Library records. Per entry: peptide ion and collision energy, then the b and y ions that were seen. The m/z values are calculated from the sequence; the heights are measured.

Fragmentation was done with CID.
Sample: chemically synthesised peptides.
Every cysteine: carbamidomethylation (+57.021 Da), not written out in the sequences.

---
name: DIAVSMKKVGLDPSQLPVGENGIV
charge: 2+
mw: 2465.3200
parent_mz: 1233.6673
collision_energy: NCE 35
mass_to_charge: [1209.647,1257.687,1682.915,784.420,1176.154,1142.660,1175.128,972.555,1029.576,1033.054,873.486,897.504,1569.830,785.419,1090.075,1494.780,1324.674,1593.848,1721.943,1025.563,1034.559,1084.093,1118.586,1119.612,1879.036,617.296,745.391,841.961,940.021,968.532,1437.758,399.224,687.367,861.475,890.487,925.523,991.043,1112.595,1441.772,1850.038]
relInt: [100,88,29,28,22,18,15,14,8,8,7,7,7,6,6,6,5,4,4,3,3,3,3,3,3,2,2,2,2,2,2,1,1,1,1,1,1,1,1,1]
assignment: ["y12","b12","b16","y8","y23++","b11","b23++","b9","b10","b20++","b8","y9","b15","b15++","b21++","y15","y13","y16","y17","y10","y20++","y21++","b22++","y22++","b18","b6","b7","b16++","b18++","b19++","y14","b4","y7","y17++","b17++","y18++","y19++","y11","b14","y18"]

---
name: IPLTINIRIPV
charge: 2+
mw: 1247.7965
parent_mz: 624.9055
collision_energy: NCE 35
mass_to_charge: [597.408,568.364,921.588,211.144,538.360,925.583,1038.667,215.139,517.840,1034.672,461.298,484.324,566.366,711.451,824.535,324.228,328.223,412.771,425.276,463.295,519.837,652.403,765.487,299.208]
relInt: [100,92,62,38,38,38,38,31,31,31,23,23,23,23,23,15,15,15,15,15,15,15,15,8]
assignment: ["y5","y10++","b8","b2","b5","y8","y9","y2","b9++","b9","b8++","y4","b10++","y6","y7","b3","y3","y7++","b4","y8++","y9++","b6","b7","y5++"]

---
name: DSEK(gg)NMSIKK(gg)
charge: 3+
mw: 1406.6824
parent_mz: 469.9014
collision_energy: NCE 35
mass_to_charge: [646.835,589.367,453.685,502.335,603.319,538.798,389.251,410.169,360.707,574.247,332.109,688.290,203.066,344.648,417.729,510.227,295.187,261.156,720.407,819.330,251.671]
relInt: [100,30,22,21,20,17,14,12,9,8,6,6,5,5,5,5,4,3,3,2,1]
assignment: ["y9++","y4","b7++","y3","y8++","y7++","y2","b6++","y5++","b4","b3","b5","b2","b5++","y6++","b8++","y4++","y1","y5","b6","y3++"]

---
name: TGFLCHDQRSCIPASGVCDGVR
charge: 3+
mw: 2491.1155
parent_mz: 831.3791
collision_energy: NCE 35
mass_to_charge: [1017.478,738.330,681.788,1037.454,1081.464,957.439,822.375,509.243,849.388,331.209,888.909,1093.996,1475.652,762.356,767.367,716.318,920.425,865.891,601.772,606.266,786.856,943.935,1159.509,558.256,705.335,894.401,959.404,1130.562,306.145,579.260,645.800,419.229,565.785,1109.975,1290.593,1377.625,689.316,1115.505,1362.568]
relInt: [100,91,54,31,30,25,23,16,16,15,14,13,13,12,12,7,7,6,5,5,5,5,5,4,4,4,4,4,3,3,3,2,2,2,2,2,1,1,1]
assignment: ["y10","b12++","b11++","y18++","b19++","y17++","b14++","y10++","y8","y3","y16++","y19++","b12","y7","y14++","b6","y9","b15++","b10++","y5","b13++","b17++","b21++","b9++","y6","b16++","b8","y11","b3","b5","y12++","b4","y11++","b20++","y12","y13","y13++","b9","b11"]

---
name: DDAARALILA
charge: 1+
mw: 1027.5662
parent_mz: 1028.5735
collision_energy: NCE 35
mass_to_charge: [798.520,913.547,939.526,826.442,727.482,529.237,656.445,713.358,600.274]
relInt: [100,52,13,6,4,3,2,2,1]
assignment: ["y8","y9","b9","b8","y7","b5","y6","b7","b6"]

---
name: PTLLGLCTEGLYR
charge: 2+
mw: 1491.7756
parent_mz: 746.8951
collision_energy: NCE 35
mass_to_charge: [1068.514,898.409,1181.598,738.378,1011.493,508.288,595.381,312.192,425.276,647.845,1294.682,985.502,637.330,338.182,482.297,1155.608,1318.671,451.266,591.303,698.369,856.460,369.693,1042.524,1395.730,534.761]
relInt: [100,49,27,25,19,18,15,12,12,12,11,9,7,6,6,4,4,3,3,3,3,2,2,2,1]
assignment: ["y9","y7","y10","y6","y8","y4","b6","b3","b4","y11++","y11","b9","y5","y2","b5","b11","b12","y3","y10++","y12++","b8","y6++","b10","y12","y9++"]

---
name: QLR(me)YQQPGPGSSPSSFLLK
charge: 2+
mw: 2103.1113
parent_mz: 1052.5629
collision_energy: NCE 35
mass_to_charge: [988.534,831.447,1273.679,1313.660,922.968,979.510,791.466,985.521,1226.628,1022.552,1119.604,703.389,1584.776,1731.845,373.281,588.817,866.426,878.498,1844.929,749.376,792.892,701.372,965.530,1139.596,1692.859,1401.737,570.301,575.330,607.381,846.933,931.992,1176.626,520.349,657.333,928.500,1082.574,483.269,637.343,1497.745,1958.013,412.267,541.791,765.402,1529.796,511.779,694.413,1410.712]
relInt: [100,85,65,37,36,33,30,24,23,22,21,17,11,11,10,10,10,10,10,9,8,7,7,7,7,6,5,5,5,5,5,5,4,4,4,4,3,3,3,3,2,2,2,2,1,1,1]
assignment: ["y18++","b6","y13","b12","b17++","b18++","y7","b8","b11","y10","y11","b5","b15","b16","y3","y12++","b16++","y8","b17","b14++","b15++","y14++","y9","b10","y16","y14","b10++","b4","y5","y16++","y17++","y12","y4","b12++","b7","b9","y9++","y13++","b14","b18","b3","b9++","y15++","y15","y10++","y6","b13"]

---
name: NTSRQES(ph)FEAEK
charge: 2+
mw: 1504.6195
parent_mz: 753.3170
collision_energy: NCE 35
mass_to_charge: [696.296,623.304,716.332,347.193,1359.521,645.772,1159.442,790.302,587.290,1230.479,459.231,680.264,276.155,476.235,580.224,602.256,1030.399,395.655,460.176,524.205,1203.504,615.743,1290.536]
relInt: [100,35,21,20,16,14,13,12,9,9,7,7,4,4,4,3,3,2,2,2,2,1,1]
assignment: ["y11++","y5","b6","y3","b11","y10++","b9","y6","b5","b10","b4","b11++","y2","y4","b9++","y9++","b8","y6++","y7++","y8++","y9","b10++","y10"]

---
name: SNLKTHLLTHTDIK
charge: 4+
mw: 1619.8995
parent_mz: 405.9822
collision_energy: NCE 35
mass_to_charge: [454.577,397.730,260.197,473.949,202.082,393.556,492.272,681.368,341.188,443.261,470.777,382.552,436.254,476.271,511.963,147.113,375.224,589.830,130.602,238.639,416.235,573.325,653.878,315.166,357.693,414.235,714.378]
relInt: [100,39,37,21,7,7,6,6,5,5,5,4,4,4,4,3,3,3,2,2,2,2,2,1,1,1,1]
assignment: ["b12+++","b7++","y2","y12+++","b2","y10+++","b13+++","b6","b6++","b4","y8++","b10+++","y11+++","y4","y13+++","y1","y3","y10++","y2++","y4++","b11+++","b10++","y11++","b3","y6++","y7++","y6"]